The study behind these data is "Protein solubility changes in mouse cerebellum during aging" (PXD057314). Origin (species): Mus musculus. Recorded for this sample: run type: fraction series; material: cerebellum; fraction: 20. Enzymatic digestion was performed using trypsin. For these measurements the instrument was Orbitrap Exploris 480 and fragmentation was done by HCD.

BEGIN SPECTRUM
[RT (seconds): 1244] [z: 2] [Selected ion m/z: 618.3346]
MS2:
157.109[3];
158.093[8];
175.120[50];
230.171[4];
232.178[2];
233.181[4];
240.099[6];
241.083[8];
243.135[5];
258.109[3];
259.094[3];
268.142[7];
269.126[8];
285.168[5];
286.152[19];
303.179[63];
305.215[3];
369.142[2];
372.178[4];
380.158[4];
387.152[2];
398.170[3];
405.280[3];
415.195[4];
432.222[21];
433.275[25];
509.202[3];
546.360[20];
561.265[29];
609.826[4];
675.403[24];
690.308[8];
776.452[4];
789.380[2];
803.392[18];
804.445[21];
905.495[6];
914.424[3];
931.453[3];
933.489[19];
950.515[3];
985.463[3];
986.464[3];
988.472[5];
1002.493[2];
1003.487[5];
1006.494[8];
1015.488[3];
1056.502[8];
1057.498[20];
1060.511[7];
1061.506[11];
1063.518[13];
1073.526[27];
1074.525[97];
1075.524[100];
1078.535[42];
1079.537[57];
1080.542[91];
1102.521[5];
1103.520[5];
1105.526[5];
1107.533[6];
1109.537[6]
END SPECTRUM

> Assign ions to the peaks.
ion	m/z
y1	175.120
y2	303.179
y3	432.222
y4	561.265
y5	690.308
y6	803.392
b1	433.275
b2	546.360
b3	675.403
b4	804.445
b5	933.489
y1-H2O	157.109
y1-NH3	158.093
y2-H2O	285.168
y2-NH3	286.152
y3-NH3	415.195
a1	405.280
a4	776.452
a5	905.495
parent-NH3++	609.826
internal-EEQ-H2O	369.142
internal-LEE	372.178
internal-EEQ	387.152
cleaved tag	305.215

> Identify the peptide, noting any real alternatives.
[TMTpro]-QLEEEQR, probability 99%

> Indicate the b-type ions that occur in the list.
b1, b2, b3, b4 and b5.